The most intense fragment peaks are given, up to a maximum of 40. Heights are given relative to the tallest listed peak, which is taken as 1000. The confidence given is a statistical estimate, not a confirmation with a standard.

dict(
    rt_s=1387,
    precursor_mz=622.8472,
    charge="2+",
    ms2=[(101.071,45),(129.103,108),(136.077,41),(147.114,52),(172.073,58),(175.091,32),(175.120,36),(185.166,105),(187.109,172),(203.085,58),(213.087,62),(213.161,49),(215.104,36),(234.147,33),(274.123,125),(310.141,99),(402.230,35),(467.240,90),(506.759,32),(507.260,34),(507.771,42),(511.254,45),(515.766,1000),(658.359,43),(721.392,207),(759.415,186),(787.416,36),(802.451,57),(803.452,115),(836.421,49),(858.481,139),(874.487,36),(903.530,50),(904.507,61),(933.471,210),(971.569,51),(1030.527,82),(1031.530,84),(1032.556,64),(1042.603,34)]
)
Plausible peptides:
1. MAALVTNANAIR 0.99
Molecular formula: C52H93N17O16S; Mass error: +7.4 ppm; Intensity explained: 18%; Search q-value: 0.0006; Neutral mass: 1243.680 Da
Peak identities:
a2	175.091
y1	175.120
b2	203.085
b3	274.123
y6	658.359
y7	759.415
y8	858.481
y9	971.569
y10	1042.603

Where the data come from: In terms of species, the sample is from Desulfofundulus sp. TPOSR. Sample details: strain: TPOSR (DSM 110707); genome: GCF_011393055.1; material: cells; treatment: lactate (20 mM) as electron donor; time: mid-exponential phase. The proteins were cleaved with trypsin. Mass spectrometer: Orbitrap Exploris 480. Fragmentation method: HCD.